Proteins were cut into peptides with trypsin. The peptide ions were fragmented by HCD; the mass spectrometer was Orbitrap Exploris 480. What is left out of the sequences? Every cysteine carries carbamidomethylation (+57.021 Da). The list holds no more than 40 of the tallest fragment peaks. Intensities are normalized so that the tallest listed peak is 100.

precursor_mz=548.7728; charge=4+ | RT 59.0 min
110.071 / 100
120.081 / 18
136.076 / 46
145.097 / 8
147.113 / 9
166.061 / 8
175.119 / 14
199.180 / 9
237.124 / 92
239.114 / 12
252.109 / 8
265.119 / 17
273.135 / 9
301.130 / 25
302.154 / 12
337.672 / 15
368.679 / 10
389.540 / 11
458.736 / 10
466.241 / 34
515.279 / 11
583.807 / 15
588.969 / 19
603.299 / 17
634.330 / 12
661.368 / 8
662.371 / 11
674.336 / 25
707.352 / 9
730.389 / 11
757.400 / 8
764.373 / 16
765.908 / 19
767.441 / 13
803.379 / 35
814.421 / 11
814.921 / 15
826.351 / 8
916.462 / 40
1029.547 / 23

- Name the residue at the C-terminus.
  It is arginine (R).

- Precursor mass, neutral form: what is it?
  2191.062 Da [(m/z − 1.00728) × 4].

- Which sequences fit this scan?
  TYYHNFVTHLLEAHYQR [almost certain, 99%]

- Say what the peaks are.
  175.119 y1; 466.241 y3; 603.299 y4; 302.154 y4^2+; 674.336 y5; 337.672 y5^2+; 803.379 y6; 916.462 y7; 458.736 y7^2+; 1029.547 y8; 515.279 y8^2+; 583.807 y9^2+; 389.540 y9^3+; 634.330 y10^2+; 757.400 y12^2+; 814.421 y13^2+; 588.969 y14^3+; 265.119 b2; 826.351 b6; 237.124 a2; 239.114 internal-TH; 252.109 internal-HN; 273.135 internal-YH-28; 301.130 internal-YH; 110.071 immonium H; 120.081 immonium F; 136.076 immonium Y; 814.921 y13^2+ M+1